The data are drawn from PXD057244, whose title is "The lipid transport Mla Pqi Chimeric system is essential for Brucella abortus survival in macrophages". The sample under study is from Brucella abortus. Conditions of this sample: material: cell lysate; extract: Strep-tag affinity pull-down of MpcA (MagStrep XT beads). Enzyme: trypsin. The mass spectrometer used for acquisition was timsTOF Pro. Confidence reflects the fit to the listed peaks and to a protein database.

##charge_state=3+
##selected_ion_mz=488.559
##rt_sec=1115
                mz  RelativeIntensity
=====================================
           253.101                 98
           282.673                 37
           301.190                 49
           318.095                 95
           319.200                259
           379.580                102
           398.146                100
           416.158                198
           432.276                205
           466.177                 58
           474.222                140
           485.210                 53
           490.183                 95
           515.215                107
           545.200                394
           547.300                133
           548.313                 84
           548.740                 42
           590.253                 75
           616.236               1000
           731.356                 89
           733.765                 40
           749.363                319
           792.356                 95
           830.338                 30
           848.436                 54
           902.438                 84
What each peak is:
301.190,y3-H2O
318.095,internal DSD
319.200,y3
398.146,b3-H2O
416.158,b3
432.276,y4
545.200,b4
547.300,y5
616.236,b5
731.356,y7-H2O
749.363,y7
830.338,b7
848.436,y8
902.438,y9-NH3
Peptide candidates: {"HDYEAVDSDIATK": "99%"}
Modifications: none
Calculated mass: 1462.6576 Da
Bond coverage: 8 of 12
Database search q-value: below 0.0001
Protein match: phosphoglucomutase (alpha-D-glucose-1,6-bisphosphate-dependent) (pgm, Q57FV8)
Measured neutral mass: 1462.655 Da
Order not fixed by the main ion series: H1-Y3, A11-K13